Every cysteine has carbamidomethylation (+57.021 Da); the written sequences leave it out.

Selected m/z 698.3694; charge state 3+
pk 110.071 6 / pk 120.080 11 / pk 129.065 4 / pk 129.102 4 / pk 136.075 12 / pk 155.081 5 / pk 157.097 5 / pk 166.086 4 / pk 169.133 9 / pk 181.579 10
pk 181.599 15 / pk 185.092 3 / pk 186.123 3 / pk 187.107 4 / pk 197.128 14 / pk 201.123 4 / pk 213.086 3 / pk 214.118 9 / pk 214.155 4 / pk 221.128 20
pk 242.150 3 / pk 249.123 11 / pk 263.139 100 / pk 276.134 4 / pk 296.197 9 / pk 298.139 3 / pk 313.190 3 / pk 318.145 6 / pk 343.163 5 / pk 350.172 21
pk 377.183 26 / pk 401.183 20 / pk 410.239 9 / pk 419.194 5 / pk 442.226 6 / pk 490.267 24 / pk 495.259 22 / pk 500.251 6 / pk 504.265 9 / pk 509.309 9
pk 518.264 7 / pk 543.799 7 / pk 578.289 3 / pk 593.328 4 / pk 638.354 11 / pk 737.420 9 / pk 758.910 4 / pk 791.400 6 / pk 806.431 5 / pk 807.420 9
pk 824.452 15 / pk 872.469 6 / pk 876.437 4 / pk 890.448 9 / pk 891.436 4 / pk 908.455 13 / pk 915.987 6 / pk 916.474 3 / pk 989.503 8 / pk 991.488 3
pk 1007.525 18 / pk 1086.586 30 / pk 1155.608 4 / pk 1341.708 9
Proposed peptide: TFQIPGYTVPVVNVEVSPF
Reliability: almost certain, 99%
Elemental formula: C100H149N21O28
Calculated monoisotopic mass: 2092.0881 Da
Precursor error: -0.8 ppm
Explained intensity: 72%
Cleavages seen: 12 of 18
Protein match: Apolipoprotein B-100 (APOB, P04114)
Residues: 3245-3263
Species: Homo sapiens
Neutral mass: 2092.086 Da
Peptide ends: one end was not made by the enzyme
Explained peaks:
pk 110.071 6 ? / pk 120.080 11 imm F / pk 129.065 4 ? / pk 129.102 4 ? / pk 136.075 12 imm Y / pk 155.081 5 int. PG / pk 157.097 5 int. SP-CO / pk 166.086 4 y1 / pk 169.133 9 int. VP-CO / pk 181.579 10 ?
pk 181.599 15 ? / pk 185.092 3 int. SP / pk 186.123 3 int. VN-CO / pk 187.107 4 int. VS / pk 197.128 14 int. VP / pk 201.123 4 int. TV / pk 213.086 3 ? / pk 214.118 9 int. VN / pk 214.155 4 int. QI-CO / pk 221.128 20 a2
pk 242.150 3 int. QI / pk 249.123 11 b2 / pk 263.139 100 y2 / pk 276.134 4 int. FQ / pk 296.197 9 int. VPV / pk 298.139 3 ? / pk 313.190 3 int. VVN / pk 318.145 6 int. PGY / pk 343.163 5 int. NVE / pk 350.172 21 y3
pk 377.183 26 b3 / pk 401.183 20 ? / pk 410.239 9 int. PVVN / pk 419.194 5 int. PGYT / pk 442.226 6 ? / pk 490.267 24 b4 / pk 495.259 22 ? / pk 500.251 6 ? / pk 504.265 9 ? / pk 509.309 9 int. PVVNV
pk 518.264 7 int. PGYTV / pk 543.799 7 ? / pk 578.289 3 y5 / pk 593.328 4 ? / pk 638.354 11 int. PVVNVE / pk 737.420 9 ? / pk 758.910 4 ? / pk 791.400 6 y7 / pk 806.431 5 ? / pk 807.420 9 b7
pk 824.452 15 ? / pk 872.469 6 y8-H2O / pk 876.437 4 ? / pk 890.448 9 y8 / pk 891.436 4 b8-NH3 / pk 908.455 13 b8 / pk 915.987 6 ? / pk 916.474 3 ? / pk 989.503 8 b9-H2O / pk 991.488 3 ?
pk 1007.525 18 b9 / pk 1086.586 30 y10 / pk 1155.608 4 ? / pk 1341.708 9 ?

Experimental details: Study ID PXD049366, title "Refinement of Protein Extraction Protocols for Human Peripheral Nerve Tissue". In terms of species, the sample is from Homo sapiens. Conditions of this sample: material: sural nerve tissue, fresh frozen; extract: RIPA buffer then 8 M urea, Bullet Blender; dose: 4700 µg tissue. The digest was prepared with trypsin. Data were collected with HCD fragmentation on Orbitrap Eclipse.